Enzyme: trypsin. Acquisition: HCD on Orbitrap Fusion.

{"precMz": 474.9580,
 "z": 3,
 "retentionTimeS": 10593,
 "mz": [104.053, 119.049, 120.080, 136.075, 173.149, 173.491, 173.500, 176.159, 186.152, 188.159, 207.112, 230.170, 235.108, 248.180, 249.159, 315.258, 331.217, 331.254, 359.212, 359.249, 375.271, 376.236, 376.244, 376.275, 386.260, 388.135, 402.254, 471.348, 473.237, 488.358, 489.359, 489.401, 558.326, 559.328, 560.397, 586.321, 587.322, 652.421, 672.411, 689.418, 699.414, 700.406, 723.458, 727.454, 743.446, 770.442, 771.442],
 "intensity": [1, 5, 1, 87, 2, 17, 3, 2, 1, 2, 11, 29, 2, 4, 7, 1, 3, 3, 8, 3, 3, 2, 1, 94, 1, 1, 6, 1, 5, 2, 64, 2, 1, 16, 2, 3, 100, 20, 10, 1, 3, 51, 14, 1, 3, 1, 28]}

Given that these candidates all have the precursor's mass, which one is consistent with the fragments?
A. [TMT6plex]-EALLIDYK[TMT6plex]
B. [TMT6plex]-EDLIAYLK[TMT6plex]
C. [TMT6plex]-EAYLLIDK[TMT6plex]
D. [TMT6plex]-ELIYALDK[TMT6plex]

B
Count of matched b and y ions: 2 for A, 8 for B, 2 for C and 2 for D.

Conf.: very strong, 99%
Labelled peaks:
- 587.322: b3
- 376.275: y1
- 136.075: immonium Y
- 489.359: y2
- 700.406: b4
- 230.170: whole tag
- 771.442: b5
- 652.421: y3
- 559.328: a3
- 723.458: y4
- 207.112: int AY-28
- 672.411: a4
- 359.212: b1
- 331.217: a1
- 743.446: a5
- 359.249: y1-17
- 235.108: int AY
- 471.348: y2-18